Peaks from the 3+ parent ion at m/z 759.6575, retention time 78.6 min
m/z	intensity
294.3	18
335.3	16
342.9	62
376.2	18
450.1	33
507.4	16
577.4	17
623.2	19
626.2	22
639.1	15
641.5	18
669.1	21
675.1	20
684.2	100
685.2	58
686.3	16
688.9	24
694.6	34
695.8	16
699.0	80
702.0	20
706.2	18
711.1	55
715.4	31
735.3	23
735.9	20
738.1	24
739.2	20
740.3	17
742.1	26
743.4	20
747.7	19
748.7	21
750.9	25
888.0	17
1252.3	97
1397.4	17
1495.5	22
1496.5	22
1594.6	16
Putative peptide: [TMT6plex]-VFFDT[Phospho]DDDDDVPHSTSR - 0.90
Mods: a TMT 6/10/11-plex tag on the N-terminus and phosphorylation on T5 | Formula: C91[13C]4H139N23[15N]O39P | Precursor mass error: +1.5 ppm | Explained intensity: 42% | Cleavages seen: 5 of 16 | Protein: E3 ubiquitin-protein ligase Praja-1 (Pja1, O55176) | Residues: 227-243 | Species: Mus musculus | Observed mass: 2275.951 Da
Interpreted peaks:
y5++ or y8-H2O+++ 294.3
y6++ 342.9
y4 450.1
y9++ 507.4
b3 623.2
b9-H3PO4++ 641.5
y6 684.2
y6 M+1 685.2
b10-H3PO4++ 699.0
b10++ 747.7
b11-H3PO4++ 748.7
b11-H3PO4 1495.5
b11-H3PO4 M+1 1496.5

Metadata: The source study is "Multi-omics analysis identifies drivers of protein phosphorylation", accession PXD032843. The sample material stems from Mus musculus. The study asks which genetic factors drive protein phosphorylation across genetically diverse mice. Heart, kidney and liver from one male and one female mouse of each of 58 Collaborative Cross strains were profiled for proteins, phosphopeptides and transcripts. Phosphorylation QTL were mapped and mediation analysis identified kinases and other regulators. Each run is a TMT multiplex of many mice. Recorded for this sample: strain: Collaborative Cross strains (mixed in multiplex); material: liver; treatment: fasted 6 hours; extract: Fe-NTA phosphopeptide enrichment; multiplexed samples: male and female mice of 58 Collaborative Cross strains plus pooled reference. Digested with trypsin. Ions fragmented via CID. Fragments were measured at unit resolution, so match them within 0.5 m/z.